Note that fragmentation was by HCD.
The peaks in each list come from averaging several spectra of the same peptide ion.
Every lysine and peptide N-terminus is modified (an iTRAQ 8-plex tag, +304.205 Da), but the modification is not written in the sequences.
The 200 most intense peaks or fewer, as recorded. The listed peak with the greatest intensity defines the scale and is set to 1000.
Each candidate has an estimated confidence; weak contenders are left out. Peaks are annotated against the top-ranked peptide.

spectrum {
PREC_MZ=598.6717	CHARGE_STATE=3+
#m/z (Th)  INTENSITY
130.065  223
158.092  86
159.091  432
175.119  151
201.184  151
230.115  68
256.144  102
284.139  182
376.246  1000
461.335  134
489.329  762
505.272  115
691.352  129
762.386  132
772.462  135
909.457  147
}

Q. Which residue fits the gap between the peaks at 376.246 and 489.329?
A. Between the peaks lies a gap of 113.083, matching leucine or isoleucine (L/I), for which the residue mass is 113.084.

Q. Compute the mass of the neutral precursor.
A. 1792.993 Da, where the mass equals 3 times (m/z − 1.00728).

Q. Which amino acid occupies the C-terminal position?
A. Arginine (R)

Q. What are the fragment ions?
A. y1 = 175.12 | y4 = 505.27 | y5 = 691.35 | y6 = 762.39 | y7 = 909.46 | b1 = 376.25 | b2 = 489.33 | b4 = 772.46 | y1-NH3 = 158.09 | a2 = 461.34 | internal TQ = 230.12 | internal PW-CO = 256.14 | internal PW = 284.14 | imm W = 159.09

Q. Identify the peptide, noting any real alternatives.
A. AIPWIFAWTQTR (almost certain, 99%)

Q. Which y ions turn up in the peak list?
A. y1, y4, y5, y6 and y7.

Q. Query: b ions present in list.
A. b1, b2 and b4.

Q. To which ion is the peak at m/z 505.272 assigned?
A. At m/z 505.272 the ion is y4, which denotes the last 4 residues (TQTR), charge 1+.